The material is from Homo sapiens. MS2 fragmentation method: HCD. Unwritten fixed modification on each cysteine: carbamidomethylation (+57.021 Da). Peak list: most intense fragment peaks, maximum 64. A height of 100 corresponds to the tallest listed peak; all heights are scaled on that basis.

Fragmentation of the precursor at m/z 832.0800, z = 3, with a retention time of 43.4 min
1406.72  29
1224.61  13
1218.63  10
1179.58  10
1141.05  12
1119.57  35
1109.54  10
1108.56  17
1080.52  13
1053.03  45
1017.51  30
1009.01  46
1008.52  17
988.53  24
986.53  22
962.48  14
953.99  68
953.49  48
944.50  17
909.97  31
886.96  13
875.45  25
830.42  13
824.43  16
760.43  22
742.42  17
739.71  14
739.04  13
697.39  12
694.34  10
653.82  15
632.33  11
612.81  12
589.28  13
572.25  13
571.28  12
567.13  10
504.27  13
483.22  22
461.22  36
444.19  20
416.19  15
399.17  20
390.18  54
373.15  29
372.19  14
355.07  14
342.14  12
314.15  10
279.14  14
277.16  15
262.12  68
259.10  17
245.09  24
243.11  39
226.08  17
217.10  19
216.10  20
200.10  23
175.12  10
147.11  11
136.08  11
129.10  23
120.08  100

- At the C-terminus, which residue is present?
  Aspartate, i.e. D.

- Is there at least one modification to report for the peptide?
  Negative.

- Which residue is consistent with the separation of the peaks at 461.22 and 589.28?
  Delta = 128.06; match: glutamine (Q) (residue mass 128.06).

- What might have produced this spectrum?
  FNQAQSGNIQSTVMLDKQKELD
Assignment confidence: firm, 99%

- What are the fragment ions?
  - 120.08: immonium F
- 262.12: b2
- 953.99: y17++ M+1
- 390.18: b3
- 953.49: y17++
- 1009.01: y18-NH3++
- 1053.03: y19++
- 243.11: int NQ
- 461.22: b4
- 1119.57: y9
- 909.97: y16++
- 1017.51: y18++
- 1406.72: y12
- 373.15: b3-NH3
- 875.45: y7
- 245.09: b2-NH3
- 988.53: y8
- 200.10: int QA
- 760.43: y6
- 216.10: int QS
- 444.19: b4-NH3
- 742.42: y6-H2O
- 1108.56: y20-NH3++
- 1008.52: y18-H2O++
- 259.10: int SGN
- 824.43: y14++
- 372.19: int DKQ
- 504.27: y4
- 589.28: b5
- 572.25: b5-NH3
- 632.33: y5
- 1218.63: y10
- 314.15: int NQA

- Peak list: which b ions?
  b2, b3, b4 and b5.

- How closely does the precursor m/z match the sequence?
  The error is +0.5 ppm relative to the theoretical m/z of 832.0796.